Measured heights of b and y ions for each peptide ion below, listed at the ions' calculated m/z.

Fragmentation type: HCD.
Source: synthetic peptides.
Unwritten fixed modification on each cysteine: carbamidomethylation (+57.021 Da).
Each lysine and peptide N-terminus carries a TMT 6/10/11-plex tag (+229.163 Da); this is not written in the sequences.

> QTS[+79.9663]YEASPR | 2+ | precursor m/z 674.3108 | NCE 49
175.1190	100	y1
272.1717	70	y2
358.2288	79	b1
359.2037	15	y3
430.2408	61	y4
445.1762	11	y7^2
459.2765	21	b2
722.3468	15	y6

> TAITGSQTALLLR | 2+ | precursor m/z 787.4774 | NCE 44
175.1190	100	y1
288.2030	12	y2
331.2179	74	b1
401.2871	12	y3
402.2550	86	b2
514.3712	9	y4
515.3391	59	b3
585.4083	13	y5
616.3867	36	b4
673.4082	34	b5
686.4559	8	y6
760.4402	31	b6
814.5145	4	y7
888.4988	20	b7
901.5466	6	y8
958.5680	17	y9
989.5465	17	b8
1059.6157	26	y10
1060.5836	26	b9
1172.6997	11	y11
1173.6677	11	b10
1243.7368	16	y12

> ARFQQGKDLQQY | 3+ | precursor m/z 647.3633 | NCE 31
182.0812	17	y1
229.1579	8	b2^2
302.6920	6	b3^2
310.1397	19	y2
366.7213	8	b4^2
430.7506	6	b5^2
551.2824	6	y4
604.3768	8	b3
637.8903	6	b7^2
695.4038	100	b8^2
732.4354	6	b4
751.9458	31	b9^2
815.9751	61	b10^2
860.4940	3	b5
880.0044	11	b11^2
917.5154	3	b6
1023.5672	3	y6
1080.5887	6	y7

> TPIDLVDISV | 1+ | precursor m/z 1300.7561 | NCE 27
331.2179	27	b1
541.3547	15	b3
656.3817	72	b4
769.4657	33	b5
868.5341	55	b6
970.5455	13	y9
983.5611	100	b7
1096.6451	77	b8
1183.6771	26	b9

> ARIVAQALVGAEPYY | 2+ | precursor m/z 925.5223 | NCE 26
182.0812	3	y1
301.2073	1	b1
345.1445	18	y2
442.1973	92	y3
457.3084	2	b2
470.3005	2	b7^2
526.8425	9	b8^2
571.2399	8	y4
576.3767	15	b9^2
604.8875	13	b10^2
640.4060	19	b11^2
669.4609	3	b4
699.2985	4	y6
704.9273	100	b12^2
740.4980	2	b5
753.4537	18	b13^2
798.3668	5	y7
868.5566	3	b6
911.4509	1	y8
939.5937	3	b7
1052.6777	7	b8
1151.7462	15	b9
1208.7677	2	b10
1279.8048	9	b11
1408.8474	31	b12

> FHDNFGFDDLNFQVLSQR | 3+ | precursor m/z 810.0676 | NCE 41
175.1190	28	y1
257.6524	24	b2^2
303.1775	8	y2
315.1659	53	b3^2
372.1873	100	b4^2
377.2386	34	b1
445.7216	20	b5^2
474.2323	51	b6^2
503.2936	33	y4
514.2975	25	b2
547.7665	3	b7^2
602.3621	29	y5
605.2800	10	b8^2
629.3245	39	b3
662.7935	20	b9^2
719.3354	1	b10^2
730.4206	20	y6
743.3674	25	b4
877.4890	16	y7
890.4358	7	b5
947.4573	10	b6
991.5320	14	y8
1104.6160	6	y9
1209.5526	3	b8
1219.6429	3	y10
1324.5796	3	b9
1334.6699	3	y11